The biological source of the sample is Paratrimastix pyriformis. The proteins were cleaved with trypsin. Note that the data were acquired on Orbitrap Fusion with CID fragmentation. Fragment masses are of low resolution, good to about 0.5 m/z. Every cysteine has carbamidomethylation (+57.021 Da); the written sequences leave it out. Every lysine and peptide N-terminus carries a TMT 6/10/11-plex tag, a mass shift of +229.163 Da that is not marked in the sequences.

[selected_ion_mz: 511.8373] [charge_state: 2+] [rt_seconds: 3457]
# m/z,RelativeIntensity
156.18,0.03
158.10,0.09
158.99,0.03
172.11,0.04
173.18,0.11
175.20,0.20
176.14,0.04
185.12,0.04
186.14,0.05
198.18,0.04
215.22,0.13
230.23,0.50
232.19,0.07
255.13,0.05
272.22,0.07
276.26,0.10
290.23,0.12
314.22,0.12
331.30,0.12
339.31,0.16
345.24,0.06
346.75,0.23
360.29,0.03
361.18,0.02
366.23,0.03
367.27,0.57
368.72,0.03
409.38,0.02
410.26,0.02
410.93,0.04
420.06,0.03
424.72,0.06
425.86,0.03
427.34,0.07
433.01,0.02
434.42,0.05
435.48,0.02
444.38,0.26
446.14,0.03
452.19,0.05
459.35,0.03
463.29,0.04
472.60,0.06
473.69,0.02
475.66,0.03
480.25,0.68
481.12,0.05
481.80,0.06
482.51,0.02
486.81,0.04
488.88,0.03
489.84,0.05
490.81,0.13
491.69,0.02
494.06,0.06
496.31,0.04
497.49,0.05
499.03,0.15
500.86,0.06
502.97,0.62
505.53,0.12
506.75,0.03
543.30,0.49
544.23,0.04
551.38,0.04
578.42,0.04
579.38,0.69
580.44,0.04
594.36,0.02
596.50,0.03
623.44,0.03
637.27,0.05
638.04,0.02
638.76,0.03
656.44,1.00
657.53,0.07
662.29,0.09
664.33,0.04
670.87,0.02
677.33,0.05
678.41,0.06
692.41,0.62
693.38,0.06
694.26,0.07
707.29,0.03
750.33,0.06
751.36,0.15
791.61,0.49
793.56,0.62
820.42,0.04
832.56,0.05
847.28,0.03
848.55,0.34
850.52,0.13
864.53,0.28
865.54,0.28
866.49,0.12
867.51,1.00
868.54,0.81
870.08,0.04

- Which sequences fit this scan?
  HLVLVGR
Posterior probability: 0.99

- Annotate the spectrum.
  y1	175.20
y2	232.19
y3	331.30
y4	444.38
y5	543.30
y6	656.44
b1	367.27
b2	480.25
b3	579.38
b4	692.41
b4²⁺	346.75
b5	791.61
b6	848.55
y1-NH3	158.10
y2-NH3	215.22
y3-NH3	314.22
a1	339.31
a3	551.38
prec-H2O²⁺	502.97
b2+i	481.12
y5+i	544.23
b3+i	580.44
y6+i	657.53
b4+i	693.38

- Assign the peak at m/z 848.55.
  Ion b6 is the peak at m/z 848.55: the first 6 residues (HLVLVG), charge 1+.

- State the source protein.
  Narbonolide/10-deoxymethynolide synthase PikA1 (PAPYR_8948, A0ABQ8U9J5), residues 11270 to 11276.